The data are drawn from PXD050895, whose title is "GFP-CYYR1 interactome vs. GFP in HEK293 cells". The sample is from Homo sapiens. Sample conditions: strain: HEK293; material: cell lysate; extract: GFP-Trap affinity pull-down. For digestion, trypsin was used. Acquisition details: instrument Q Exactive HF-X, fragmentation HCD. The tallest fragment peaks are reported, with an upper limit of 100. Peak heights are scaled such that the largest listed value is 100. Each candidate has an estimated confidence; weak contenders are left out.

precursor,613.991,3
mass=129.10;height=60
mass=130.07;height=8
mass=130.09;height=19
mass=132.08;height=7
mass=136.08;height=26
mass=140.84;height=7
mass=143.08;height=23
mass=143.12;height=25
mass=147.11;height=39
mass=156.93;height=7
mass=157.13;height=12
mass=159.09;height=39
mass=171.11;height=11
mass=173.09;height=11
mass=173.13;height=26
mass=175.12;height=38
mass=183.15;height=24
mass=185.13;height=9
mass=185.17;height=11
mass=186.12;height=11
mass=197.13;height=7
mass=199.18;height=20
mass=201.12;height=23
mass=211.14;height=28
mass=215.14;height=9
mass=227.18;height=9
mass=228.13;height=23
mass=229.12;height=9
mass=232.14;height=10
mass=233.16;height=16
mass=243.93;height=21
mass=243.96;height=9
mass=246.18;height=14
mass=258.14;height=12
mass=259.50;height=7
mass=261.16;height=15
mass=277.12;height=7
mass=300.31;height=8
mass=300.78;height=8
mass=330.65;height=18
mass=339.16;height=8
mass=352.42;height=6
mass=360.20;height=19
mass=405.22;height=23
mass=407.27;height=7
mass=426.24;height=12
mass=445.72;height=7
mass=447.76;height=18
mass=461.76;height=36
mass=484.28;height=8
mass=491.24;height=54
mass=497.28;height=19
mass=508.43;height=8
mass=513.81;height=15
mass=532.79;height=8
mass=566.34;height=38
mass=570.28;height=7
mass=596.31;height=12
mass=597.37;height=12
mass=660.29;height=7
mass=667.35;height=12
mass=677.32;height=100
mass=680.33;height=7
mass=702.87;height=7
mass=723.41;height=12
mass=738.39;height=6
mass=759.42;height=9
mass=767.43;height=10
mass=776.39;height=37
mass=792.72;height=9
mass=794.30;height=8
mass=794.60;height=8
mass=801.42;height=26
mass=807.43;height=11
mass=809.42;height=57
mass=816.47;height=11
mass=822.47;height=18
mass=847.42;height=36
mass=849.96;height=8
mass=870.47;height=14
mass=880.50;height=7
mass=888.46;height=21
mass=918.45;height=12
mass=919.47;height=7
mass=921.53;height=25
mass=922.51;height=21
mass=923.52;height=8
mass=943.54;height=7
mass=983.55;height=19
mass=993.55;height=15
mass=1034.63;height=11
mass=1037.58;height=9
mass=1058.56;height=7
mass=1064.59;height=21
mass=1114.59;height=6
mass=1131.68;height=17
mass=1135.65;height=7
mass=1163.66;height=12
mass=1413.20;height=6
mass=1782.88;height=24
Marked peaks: 175.12 = y1 +R, 232.14 = y2 +G, 360.20 = y3 +Q, 491.24 = y4 +M, 677.32 = y5 +W, 339.16 = y5²⁺, 776.39 = y6 +V, 847.42 = y7 +A, 918.45 = y8 +A, 143.08 = b2 +AA, 809.42 = b9, 405.22 = b9²⁺, 922.51 = b10 +L, 461.76 = b10²⁺, 993.55 = b11 +A, 497.28 = b11²⁺, 1064.59 = b12 +A, 532.79 = b12²⁺, 1163.66 = b13 +V, 660.29 = y5-NH3, 330.65 = y5-NH3²⁺, 186.12 = a3, 1135.65 = a13, 159.09 = W immonium
Proposed sequence: AAAGRGPLDLAAVWMQGR [near certain, 99%]
Molecular formula: C80H130N26O22S; Intensity explained: 38%; Backbone bonds with an ion: 10 of 17; Measured neutral mass: 1838.951 Da; Residues whose order the peaks leave open: A3-D9